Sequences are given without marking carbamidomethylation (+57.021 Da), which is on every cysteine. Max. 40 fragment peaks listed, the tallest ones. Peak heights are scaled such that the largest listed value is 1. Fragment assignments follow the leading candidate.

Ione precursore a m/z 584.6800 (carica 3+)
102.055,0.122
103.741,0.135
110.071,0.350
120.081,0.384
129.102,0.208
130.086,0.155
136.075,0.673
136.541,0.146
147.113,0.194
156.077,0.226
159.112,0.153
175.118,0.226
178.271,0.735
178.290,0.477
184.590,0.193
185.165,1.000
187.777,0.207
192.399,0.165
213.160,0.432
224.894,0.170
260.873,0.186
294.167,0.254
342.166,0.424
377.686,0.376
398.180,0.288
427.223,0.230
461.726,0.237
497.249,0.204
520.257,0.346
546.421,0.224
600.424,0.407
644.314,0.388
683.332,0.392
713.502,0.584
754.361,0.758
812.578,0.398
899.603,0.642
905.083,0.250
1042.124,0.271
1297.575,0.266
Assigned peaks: {"102.055": "immonium E", "110.071": "immonium H", "129.102": "y1-H2O", "130.086": "y1-NH3", "136.075": "immonium Y", "147.113": "y1", "185.165": "int VL-CO", "213.160": "int VL", "294.167": "b2", "342.166": "b5^2+", "377.686": "b6^2+", "427.223": "b7^2+", "461.726": "b8-H2O^2+", "520.257": "b4", "600.424": "y5", "683.332": "b5", "713.502": "y6", "754.361": "b6", "812.578": "y7", "899.603": "y8"}
Candidate peptides:
  RHPEYAVSVLLRLAK (secure, 99%)
Modified residues: none; Elemental formula: C80H134N24O20; Error: -1.4 ppm; Matched intensity: 61%; Cleavages seen: 9 of 14; Protein's organism: Bos taurus; Precursor neutral mass: 1751.018 Da

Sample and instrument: The sample was sourced from Homo sapiens. The sample was digested using trypsin. The spectra come from Thermo Orbitrap Fusion Lumos Tribrid, and fragmentation was by HCD.